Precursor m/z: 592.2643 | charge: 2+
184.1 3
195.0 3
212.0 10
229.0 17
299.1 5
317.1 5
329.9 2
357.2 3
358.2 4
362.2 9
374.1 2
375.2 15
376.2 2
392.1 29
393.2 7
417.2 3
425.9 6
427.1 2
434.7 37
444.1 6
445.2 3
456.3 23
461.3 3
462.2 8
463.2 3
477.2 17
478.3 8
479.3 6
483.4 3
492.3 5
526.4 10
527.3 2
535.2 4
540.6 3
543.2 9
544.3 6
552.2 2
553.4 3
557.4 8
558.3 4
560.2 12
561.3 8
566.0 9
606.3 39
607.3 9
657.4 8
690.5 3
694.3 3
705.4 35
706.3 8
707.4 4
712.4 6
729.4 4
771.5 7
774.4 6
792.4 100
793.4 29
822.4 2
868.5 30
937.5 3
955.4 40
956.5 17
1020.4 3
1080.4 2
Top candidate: NNYSVEDSQK
Chance of being right: 0.99
Lower-ranked matches: n/a
Theoretical neutral mass: 1182.5153 Da
Bonds covered: 7 of 9
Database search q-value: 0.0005
Protein: Oligopeptidase F (pepF, Q600D5)
Protein's organism: Mesomycoplasma hyopneumoniae
Measured neutral mass: 1182.514 Da
Peak identities: 362.2 [y3], 477.2 [y4], 606.3 [y5], 705.4 [y6], 792.4 [y7], 955.4 [y8], 535.2 [y9(2+)], 229.0 [b2], 392.1 [b3], 822.4 [b7], 774.4 [y7-H2O], 937.5 [y8-H2O], 526.4 [y9-H2O(2+)], 212.0 [b2-NH3], 374.1 [b3-H2O], 375.2 [b3-NH3], 461.3 [b4-H2O], 462.2 [b4-NH3], 560.2 [b5-H2O], 1020.4 [b9-NH3], 376.2 [b3-NH3 13C], 393.2 [b3 13C], 463.2 [b4-NH3 13C], 607.3 [y5 13C], 706.3 [y6 13C], 793.4 [y7 13C], 956.5 [y8 13C]

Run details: Species listed for the study: Mesomycoplasma hyopneumoniae 232 and Mycoplasma feriruminatoris. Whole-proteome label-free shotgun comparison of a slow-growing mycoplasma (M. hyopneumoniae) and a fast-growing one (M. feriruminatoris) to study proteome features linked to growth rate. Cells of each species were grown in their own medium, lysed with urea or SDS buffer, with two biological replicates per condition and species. Sample details: strain: 232; material: cells; medium: Hayflick medium without glucose with 0.5% sodium pyruvate; time: 48 h growth. Protein digestion was performed with trypsin. Instrument and fragmentation method: LTQ Orbitrap Velos, CID. Expect fragment mass errors of up to 0.5 m/z.